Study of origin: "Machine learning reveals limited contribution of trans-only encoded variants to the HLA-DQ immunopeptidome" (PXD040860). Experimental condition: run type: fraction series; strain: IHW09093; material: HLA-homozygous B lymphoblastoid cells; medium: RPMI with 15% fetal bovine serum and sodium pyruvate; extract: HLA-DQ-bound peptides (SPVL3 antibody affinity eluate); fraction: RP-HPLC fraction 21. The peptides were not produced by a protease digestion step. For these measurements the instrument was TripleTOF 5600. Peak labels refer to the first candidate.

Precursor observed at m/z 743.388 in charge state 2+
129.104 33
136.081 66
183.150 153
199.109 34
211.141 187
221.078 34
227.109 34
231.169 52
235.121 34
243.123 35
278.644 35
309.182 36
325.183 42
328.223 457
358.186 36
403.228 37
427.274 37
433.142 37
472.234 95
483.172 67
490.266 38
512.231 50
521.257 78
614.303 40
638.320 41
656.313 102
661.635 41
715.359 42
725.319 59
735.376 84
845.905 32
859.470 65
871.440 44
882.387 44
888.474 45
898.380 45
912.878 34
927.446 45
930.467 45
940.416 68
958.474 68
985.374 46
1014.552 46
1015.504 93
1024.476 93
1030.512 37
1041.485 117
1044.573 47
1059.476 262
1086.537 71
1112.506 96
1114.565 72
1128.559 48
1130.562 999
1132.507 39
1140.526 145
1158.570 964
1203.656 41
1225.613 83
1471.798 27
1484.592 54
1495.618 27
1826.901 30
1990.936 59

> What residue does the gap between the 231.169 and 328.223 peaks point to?
With a residue mass of 97.053, proline (P) matches the gap of 97.054.

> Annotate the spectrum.
m/z 231.169: y2 +IV
m/z 328.223: y3 +P
m/z 1014.552: y10
m/z 472.234: b3 +RWE
m/z 656.313: b5 +PS
m/z 871.440: b7 +SQ
m/z 958.474: b8 +S
m/z 1059.476: b9 +T
m/z 1158.570: b10 +V
m/z 325.183: b2-H2O
m/z 638.320: b5-H2O
m/z 725.319: b6-H2O
m/z 940.416: b8-H2O
m/z 1041.485: b9-H2O
m/z 521.257: b9-H2O²⁺
m/z 1140.526: b10-H2O
m/z 1130.562: a10
m/z 183.150: int(PI-CO)
m/z 211.141: int(PI)

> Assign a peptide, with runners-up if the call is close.
1. RWEPSSQSTVPIV | 0.99

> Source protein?
HLA class I histocompatibility antigen, B alpha chain (HLA-B, P01889), residues 297 to 309.

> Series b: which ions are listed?
b3, b5, b7, b8, b9 and b10.

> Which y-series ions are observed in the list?
y2, y3 and y10.

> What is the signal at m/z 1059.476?
At m/z 1059.476: b9, corresponding to the first 9 residues (RWEPSSQST), charge 1+.